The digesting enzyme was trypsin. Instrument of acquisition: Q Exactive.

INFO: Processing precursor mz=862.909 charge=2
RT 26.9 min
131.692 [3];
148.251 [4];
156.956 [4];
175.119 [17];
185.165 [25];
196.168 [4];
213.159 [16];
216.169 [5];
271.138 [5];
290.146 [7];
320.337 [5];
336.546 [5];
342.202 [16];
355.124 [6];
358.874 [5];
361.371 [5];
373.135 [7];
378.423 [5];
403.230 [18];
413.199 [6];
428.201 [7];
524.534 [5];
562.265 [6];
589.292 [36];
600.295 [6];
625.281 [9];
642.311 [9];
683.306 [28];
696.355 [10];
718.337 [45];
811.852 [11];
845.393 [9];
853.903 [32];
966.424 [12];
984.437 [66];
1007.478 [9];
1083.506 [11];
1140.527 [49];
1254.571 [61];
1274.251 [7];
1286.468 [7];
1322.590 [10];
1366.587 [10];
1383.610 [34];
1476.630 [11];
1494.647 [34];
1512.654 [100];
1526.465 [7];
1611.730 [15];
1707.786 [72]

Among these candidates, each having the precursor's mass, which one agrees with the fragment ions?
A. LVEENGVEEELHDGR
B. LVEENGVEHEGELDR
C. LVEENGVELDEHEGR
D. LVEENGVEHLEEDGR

Option B, LVEENGVEHEGELDR. b and y ions matched: 12 for A, 18 for B, 12 for C and 14 for D.

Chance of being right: 99%
Interpreted peaks:
175.119 → y1
185.165 → a2
213.159 → b2
271.138 → int(NGV)
290.146 → y2
342.202 → b3
355.124 → int(EEN-18)
373.135 → int(EEN)
403.230 → y3
428.201 → y7^2+
589.292 → y5
625.281 → b6-17
642.311 → b6
683.306 → y12-18^2+
718.337 → y6
853.903 → precursor-18^2+
966.424 → y8-18
984.437 → y8
1007.478 → b9
1083.506 → y9
1140.527 → y10
1254.571 → y11
1322.590 → b12
1366.587 → y12-17
1383.610 → y12
1494.647 → y13-18
1512.654 → y13
1611.730 → y14